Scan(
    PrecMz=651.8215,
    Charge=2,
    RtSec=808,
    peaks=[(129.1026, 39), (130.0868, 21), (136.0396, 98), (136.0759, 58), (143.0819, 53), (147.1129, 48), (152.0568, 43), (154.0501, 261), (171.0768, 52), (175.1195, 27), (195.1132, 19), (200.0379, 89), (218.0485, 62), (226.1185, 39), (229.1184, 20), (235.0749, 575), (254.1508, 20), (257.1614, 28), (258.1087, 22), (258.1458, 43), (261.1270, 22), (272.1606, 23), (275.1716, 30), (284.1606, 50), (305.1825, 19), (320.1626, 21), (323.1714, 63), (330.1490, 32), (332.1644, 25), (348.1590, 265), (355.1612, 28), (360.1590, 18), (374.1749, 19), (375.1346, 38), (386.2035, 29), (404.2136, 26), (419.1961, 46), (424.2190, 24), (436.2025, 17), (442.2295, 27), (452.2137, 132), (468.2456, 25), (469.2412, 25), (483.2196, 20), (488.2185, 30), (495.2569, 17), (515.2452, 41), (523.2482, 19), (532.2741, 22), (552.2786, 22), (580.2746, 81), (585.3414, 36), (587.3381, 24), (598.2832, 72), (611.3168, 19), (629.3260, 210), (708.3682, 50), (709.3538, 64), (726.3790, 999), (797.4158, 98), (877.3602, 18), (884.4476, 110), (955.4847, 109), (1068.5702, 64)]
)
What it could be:
  SM[+15.9949]LASAPPQEQK - almost certain, 99%
Modified residues: oxidation on M2
Elemental formula: C54H91N15O20S
Calculated mass: 1301.6286 Da
Protein: Polyadenylate-binding protein 1 (PABPC1, P11940)
Position in protein: 548-559
Protein's organism: Homo sapiens
Fragment ions: [(129.1026, "y1-H2O"), (130.0868, "y1-NH3"), (147.1129, "y1"), (171.0768, "b2-CH4SO"), (195.1132, "internal PP"), (226.1185, "internal PQ"), (235.0749, "b2"), (254.1508, "internal LAS-H2O"), (257.1614, "y2-H2O"), (258.1087, "internal QE"), (258.1458, "y2-NH3"), (261.1270, "internal M[+15.9949]L"), (272.1606, "internal LAS"), (275.1716, "y2"), (284.1606, "b3-CH4SO"), (320.1626, "a3"), (323.1714, "internal PPQ"), (330.1490, "b3-H2O"), (332.1644, "internal M[+15.9949]LA"), (348.1590, "b3"), (355.1612, "internal PQE"), (386.2035, "y3-H2O"), (404.2136, "y3"), (419.1961, "b4"), (442.2295, "b5-CH4SO"), (452.2137, "internal PPQE"), (469.2412, "y9-H2O^2"), (483.2196, "internal PQEQ"), (488.2185, "b5-H2O"), (515.2452, "y4-NH3"), (532.2741, "y4"), (580.2746, "internal PPQEQ"), (611.3168, "y5-H2O"), (629.3260, "y5"), (708.3682, "y6-H2O"), (709.3538, "y6-NH3"), (726.3790, "y6"), (797.4158, "y7"), (884.4476, "y8"), (955.4847, "y9"), (1068.5702, "y10")]

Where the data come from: Source species: Homo sapiens. Experimental condition: clinical group: histologically normal; time: adult; material: monocytes; extract: basic reversed-phase peptide fractionation; method: basic reversed-phase fractionation, LTQ Orbitrap Elite; fraction: 23. Fragmentation | HCD.